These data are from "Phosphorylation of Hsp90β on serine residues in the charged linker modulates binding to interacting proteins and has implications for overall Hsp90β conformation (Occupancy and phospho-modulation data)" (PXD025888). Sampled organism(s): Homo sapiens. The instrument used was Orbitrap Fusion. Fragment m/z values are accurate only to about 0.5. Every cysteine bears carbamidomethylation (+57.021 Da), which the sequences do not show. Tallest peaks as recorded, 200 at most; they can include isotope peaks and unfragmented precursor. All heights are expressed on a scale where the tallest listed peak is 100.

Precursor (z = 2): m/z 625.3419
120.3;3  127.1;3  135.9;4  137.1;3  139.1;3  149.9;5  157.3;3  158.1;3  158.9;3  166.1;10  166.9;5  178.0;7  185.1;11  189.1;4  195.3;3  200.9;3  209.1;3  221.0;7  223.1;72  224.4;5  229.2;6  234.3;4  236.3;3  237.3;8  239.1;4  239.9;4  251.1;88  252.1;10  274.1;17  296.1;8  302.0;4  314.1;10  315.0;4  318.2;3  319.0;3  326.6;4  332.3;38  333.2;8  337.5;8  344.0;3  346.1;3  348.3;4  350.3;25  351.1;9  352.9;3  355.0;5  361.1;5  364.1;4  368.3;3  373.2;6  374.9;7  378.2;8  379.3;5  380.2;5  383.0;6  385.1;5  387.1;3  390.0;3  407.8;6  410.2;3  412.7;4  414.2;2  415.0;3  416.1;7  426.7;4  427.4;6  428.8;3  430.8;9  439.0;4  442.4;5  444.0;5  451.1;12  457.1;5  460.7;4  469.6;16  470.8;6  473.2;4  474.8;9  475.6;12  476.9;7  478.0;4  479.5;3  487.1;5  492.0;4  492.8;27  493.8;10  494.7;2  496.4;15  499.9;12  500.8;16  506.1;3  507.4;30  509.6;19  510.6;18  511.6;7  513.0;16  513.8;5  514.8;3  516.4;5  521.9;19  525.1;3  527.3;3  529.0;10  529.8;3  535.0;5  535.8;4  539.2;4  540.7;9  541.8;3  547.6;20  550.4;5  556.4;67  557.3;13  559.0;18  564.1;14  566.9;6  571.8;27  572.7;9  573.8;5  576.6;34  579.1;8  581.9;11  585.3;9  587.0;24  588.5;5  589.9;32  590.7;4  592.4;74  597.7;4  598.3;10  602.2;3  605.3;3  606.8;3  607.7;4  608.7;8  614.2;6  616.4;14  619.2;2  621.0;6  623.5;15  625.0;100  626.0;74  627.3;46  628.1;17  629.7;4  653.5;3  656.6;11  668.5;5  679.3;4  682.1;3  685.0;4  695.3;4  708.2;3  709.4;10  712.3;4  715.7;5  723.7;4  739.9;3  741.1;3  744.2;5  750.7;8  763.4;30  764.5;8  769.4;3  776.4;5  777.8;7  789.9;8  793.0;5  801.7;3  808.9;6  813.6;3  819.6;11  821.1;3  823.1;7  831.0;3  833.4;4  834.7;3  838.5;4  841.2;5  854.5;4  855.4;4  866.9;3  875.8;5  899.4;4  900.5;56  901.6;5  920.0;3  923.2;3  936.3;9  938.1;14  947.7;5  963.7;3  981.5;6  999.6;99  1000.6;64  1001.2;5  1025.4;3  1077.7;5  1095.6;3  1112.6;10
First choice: HLVHK(+8.01)PSEER(+10.01) 0.99
PTMs: a heavy SILAC label on K5 and a heavy SILAC label on R10; Elemental formula: C41[13C]12H86N12[15N]6O16; Calculated monoisotopic mass: 1248.6694 Da; Precursor mass error: -0.1 ppm; Bond coverage: 5 of 9; Protein match: Ribonucleoside-diphosphate reductase subunit M2 (RRM2, P31350); Protein positions: 279-288; Taxon: Homo sapiens; Measured neutral mass: 1248.669 Da
Explained peaks:
m/z 185.1: y_1
m/z 223.1: a_2
m/z 251.1: b_2
m/z 314.1: y_2 or y_5++
m/z 332.3: b_3-H2O
m/z 350.3: b_3
m/z 451.1: y_7++
m/z 616.4: precursor-H2O++
m/z 763.4: y_6
m/z 764.5: y_6 M+1
m/z 900.5: y_7
m/z 901.6: y_7 M+1
m/z 981.5: y_8-H2O
m/z 999.6: y_8
m/z 1000.6: y_8 M+1
m/z 1112.6: y_9